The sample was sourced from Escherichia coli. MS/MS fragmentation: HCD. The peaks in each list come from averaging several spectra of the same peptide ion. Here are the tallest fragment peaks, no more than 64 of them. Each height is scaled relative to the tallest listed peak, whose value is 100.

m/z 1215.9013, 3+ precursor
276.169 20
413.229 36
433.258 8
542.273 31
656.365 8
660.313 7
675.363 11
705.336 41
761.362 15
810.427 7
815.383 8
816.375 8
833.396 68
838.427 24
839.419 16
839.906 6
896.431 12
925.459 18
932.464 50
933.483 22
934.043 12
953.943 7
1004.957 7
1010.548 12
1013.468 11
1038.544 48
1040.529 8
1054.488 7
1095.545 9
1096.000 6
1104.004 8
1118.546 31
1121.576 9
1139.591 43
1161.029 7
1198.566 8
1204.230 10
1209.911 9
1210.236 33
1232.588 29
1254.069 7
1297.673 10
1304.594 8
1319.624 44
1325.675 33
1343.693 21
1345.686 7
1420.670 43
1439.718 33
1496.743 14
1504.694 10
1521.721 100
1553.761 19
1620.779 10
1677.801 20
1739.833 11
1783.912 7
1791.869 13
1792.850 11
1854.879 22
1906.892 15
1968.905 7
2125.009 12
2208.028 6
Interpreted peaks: 276.169 y2 +TR; 413.229 y3 +H; 542.273 y4 +E; 705.336 y5 +Y; 833.396 y6 +Q; 932.464 y7 +V; 1118.546 y8 +W; 1232.588 y9 +N; 1319.624 y10 +S; 660.313 y10^2; 1420.670 y11 +T; 1521.721 y12 +T; 761.362 y12^2; 1620.779 y13 +V; 1677.801 y14 +G; 1791.869 y15 +N; 896.431 y15^2; 1906.892 y16 +D; 953.943 y16^2; 1104.004 y19^2 +GGW; 1161.029 y20^2 +N; 1254.069 y21^2 +W; 1304.594 y22^2 +T; 433.258 b3 +LYR; 675.363 b5 +QN; 838.427 b6 +Y; 925.459 b7 +S; 1038.544 b8 +L; 1139.591 b9 +T; 1325.675 b10 +W; 1439.718 b11 +N; 1496.743 b12 +G; 1553.761 b13 +G; 1739.833 b14 +W; 1854.879 b15 +D; 1968.905 b16 +N; 1013.468 b17^2 +G; 2125.009 b18 +V; 815.383 y6-18; 816.375 y6-17; 1504.694 y12-17; 1121.576 b9-18; 1004.957 b17-17^2; 1054.488 b18-17^2; 2208.028 b19-18; 1198.566 b21-18^2; 810.427 a6; 1010.548 a8; 1297.673 a10; 1209.911 parent-18^3; 1210.236 parent-17^3; 839.419 b6 iso1; 933.483 y7 iso1; 1792.850 y15 iso1
Best hit: LYRQNYSLTWNGGWDNGVTTSNWVQYEHTR
P(correct): 99%
Elemental formula: C163H229N47O50
Theoretical neutral mass: 3644.6821 Da
Explained intensity: 92%